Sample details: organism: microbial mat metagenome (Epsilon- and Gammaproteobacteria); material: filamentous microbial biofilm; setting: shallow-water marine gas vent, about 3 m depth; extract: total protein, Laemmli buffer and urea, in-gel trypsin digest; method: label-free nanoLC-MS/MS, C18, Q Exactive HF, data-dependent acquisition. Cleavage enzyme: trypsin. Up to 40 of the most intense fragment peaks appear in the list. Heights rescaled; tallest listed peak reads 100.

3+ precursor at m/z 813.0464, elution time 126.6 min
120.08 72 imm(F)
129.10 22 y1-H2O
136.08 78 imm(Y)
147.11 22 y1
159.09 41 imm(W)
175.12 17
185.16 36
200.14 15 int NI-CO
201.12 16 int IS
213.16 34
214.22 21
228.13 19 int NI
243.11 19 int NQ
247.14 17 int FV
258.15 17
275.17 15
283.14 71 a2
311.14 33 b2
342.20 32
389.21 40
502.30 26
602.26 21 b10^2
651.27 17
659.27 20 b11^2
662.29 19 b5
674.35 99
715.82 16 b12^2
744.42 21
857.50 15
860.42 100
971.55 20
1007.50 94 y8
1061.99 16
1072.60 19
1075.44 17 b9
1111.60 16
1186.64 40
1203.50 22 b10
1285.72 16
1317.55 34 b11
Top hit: YFVDHPDSNQNISW(+31.99)GDINRK
Reliability: 35%
Close rivals: none